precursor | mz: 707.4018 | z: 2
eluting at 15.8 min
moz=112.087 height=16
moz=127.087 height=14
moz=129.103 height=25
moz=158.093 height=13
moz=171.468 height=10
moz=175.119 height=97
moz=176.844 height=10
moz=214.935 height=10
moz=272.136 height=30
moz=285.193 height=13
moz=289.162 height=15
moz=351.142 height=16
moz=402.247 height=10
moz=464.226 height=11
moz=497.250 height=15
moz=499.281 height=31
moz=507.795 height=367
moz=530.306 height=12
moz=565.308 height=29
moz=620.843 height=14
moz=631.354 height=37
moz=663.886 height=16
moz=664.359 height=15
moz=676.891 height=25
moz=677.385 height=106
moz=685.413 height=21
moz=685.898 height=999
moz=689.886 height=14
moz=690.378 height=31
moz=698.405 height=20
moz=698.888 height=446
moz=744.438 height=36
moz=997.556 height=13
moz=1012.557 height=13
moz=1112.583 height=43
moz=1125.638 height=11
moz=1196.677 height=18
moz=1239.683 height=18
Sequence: IK[Carbamyl]DNRITQINR
Chance of being right: 0.60
Other possibilities: [Carbamyl]-IKDNRITQINR, 0.30
Protein: DUF3386 family protein (NITINOP_3026, A0A0S4KXS5)
Taxon: Candidatus Nitrospira
Precursor neutral mass: 1412.789 Da
Assigned peaks (first sequence): {"112.087": "imm. R-NH3", "158.093": "y1-NH3", "175.119": "y1", "272.136": "y2-NH3", "285.193": "b2", "289.162": "y2", "402.247": "y3", "499.281": "y8-NH3++", "507.795": "y8++", "530.306": "y4", "565.308": "y9++", "631.354": "y5", "698.888": "prec-NH3++", "744.438": "y6", "997.556": "y8-NH3", "1012.557": "b8", "1112.583": "y9-NH3", "1125.638": "b9", "1239.683": "b10"}

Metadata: Derived from Candidatus Nitrospira inopinata. Proteins were cut into peptides with trypsin. Acquisition details: instrument Q Exactive HF, fragmentation HCD.